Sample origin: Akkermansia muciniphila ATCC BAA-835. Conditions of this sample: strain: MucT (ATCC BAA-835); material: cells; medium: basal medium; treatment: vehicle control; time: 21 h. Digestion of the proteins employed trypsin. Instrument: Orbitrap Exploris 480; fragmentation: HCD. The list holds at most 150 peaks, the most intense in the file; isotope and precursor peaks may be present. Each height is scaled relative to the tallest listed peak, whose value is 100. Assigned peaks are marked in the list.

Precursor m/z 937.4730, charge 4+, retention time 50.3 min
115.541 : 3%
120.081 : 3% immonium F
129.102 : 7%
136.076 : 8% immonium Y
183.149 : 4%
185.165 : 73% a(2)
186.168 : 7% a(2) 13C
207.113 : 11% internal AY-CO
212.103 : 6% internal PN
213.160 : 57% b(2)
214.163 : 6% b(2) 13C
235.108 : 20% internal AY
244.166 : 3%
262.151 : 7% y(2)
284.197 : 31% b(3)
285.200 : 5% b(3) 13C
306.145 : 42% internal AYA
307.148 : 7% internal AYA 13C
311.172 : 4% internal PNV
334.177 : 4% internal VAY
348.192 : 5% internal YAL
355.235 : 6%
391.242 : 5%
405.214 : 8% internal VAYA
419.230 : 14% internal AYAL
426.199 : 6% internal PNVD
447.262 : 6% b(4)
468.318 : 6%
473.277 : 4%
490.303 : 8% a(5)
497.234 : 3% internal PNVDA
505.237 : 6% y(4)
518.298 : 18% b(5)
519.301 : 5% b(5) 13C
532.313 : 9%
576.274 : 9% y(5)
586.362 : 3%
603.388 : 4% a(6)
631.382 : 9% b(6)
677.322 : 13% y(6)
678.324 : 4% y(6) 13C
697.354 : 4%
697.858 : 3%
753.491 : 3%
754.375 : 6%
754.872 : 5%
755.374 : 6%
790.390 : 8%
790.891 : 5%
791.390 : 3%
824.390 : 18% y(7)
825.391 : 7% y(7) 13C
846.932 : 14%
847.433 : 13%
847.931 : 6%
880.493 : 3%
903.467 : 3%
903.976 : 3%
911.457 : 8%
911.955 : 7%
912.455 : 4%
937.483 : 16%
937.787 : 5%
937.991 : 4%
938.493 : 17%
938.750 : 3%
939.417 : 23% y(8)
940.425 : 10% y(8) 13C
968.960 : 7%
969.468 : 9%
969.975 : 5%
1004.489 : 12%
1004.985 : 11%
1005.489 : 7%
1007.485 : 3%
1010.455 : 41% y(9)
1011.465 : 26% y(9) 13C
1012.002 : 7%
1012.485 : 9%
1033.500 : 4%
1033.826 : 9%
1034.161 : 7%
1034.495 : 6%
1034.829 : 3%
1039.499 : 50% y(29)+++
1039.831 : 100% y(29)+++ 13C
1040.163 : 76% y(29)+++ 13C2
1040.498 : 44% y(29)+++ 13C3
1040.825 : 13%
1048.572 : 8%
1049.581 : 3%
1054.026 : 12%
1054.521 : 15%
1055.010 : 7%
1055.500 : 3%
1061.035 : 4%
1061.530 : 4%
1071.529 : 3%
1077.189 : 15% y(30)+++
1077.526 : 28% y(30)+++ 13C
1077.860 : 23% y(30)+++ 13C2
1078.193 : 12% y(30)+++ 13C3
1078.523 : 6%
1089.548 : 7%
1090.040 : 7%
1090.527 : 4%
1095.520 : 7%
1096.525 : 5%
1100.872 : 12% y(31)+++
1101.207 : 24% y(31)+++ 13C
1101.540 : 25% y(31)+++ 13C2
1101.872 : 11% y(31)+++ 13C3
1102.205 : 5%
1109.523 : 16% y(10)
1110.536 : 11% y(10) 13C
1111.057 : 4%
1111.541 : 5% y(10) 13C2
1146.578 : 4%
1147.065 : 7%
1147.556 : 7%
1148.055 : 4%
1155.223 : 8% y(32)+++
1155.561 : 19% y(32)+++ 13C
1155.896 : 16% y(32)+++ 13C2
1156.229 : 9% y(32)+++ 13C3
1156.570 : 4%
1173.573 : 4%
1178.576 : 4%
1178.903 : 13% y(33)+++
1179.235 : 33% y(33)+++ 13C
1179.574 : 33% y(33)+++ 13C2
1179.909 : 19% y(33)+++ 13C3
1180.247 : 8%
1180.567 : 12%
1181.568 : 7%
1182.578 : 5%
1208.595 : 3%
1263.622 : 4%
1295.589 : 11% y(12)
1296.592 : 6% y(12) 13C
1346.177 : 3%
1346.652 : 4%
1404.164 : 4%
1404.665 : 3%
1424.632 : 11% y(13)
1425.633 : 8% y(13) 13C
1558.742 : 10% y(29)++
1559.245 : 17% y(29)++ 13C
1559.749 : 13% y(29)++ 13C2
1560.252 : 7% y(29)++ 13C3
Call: LVAYALPNVDATRPEDLGKDAIEDAVADFTANESR
Certainty: confident
Modifications: none
Share of listed intensity explained: 71%
Bonds covered: 15 of 34
Protein's organism: Akkermansia muciniphila
Neutral mass: 3745.863 Da
Order not shown by the fragments: L1-V2, P7-I22, D24-A25, N32-E33, S34-R35